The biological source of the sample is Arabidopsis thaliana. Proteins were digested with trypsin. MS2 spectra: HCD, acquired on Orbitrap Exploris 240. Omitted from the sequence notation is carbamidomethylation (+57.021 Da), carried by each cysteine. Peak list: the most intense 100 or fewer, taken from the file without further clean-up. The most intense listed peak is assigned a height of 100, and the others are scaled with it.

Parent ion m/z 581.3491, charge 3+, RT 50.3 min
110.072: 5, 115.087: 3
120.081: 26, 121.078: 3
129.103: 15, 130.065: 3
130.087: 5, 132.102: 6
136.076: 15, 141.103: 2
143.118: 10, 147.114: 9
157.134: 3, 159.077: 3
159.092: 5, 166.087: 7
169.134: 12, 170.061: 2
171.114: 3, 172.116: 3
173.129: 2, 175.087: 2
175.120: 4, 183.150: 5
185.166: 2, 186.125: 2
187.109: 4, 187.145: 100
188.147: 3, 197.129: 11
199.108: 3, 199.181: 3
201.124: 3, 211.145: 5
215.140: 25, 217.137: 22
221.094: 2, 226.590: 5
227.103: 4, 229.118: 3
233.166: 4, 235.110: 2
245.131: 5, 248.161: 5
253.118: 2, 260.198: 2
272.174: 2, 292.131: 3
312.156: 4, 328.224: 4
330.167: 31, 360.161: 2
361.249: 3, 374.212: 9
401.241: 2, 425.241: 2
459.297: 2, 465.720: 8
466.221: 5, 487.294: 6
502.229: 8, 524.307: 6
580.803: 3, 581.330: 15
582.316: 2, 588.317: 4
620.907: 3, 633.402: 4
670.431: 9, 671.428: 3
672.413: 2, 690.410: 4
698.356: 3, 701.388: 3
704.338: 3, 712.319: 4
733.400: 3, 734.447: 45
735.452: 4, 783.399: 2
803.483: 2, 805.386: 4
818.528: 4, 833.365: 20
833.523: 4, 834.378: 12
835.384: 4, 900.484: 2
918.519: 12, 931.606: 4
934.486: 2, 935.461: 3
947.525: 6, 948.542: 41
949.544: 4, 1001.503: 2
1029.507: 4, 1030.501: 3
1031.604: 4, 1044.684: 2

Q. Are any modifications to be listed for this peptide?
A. Negative.

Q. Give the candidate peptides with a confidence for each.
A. PFEQPVIIGKPYILK
ID confidence: good
Other candidates: none

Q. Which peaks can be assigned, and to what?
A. 120.081 = immonium F, 129.103 = y1-H2O, 130.087 = y1-NH3, 136.076 = immonium Y, 147.114 = y1, 187.145 = y3^2+, 217.137 = a2, 245.131 = b2, 260.198 = y2, 374.212 = PYI internal, 487.294 = PYIL internal, 502.229 = b4, 620.907 = y11^2+, 633.402 = y5, 698.356 = b6, 733.400 = b13-NH3^2+, 818.528 = y7, 931.606 = y8, 1044.684 = y9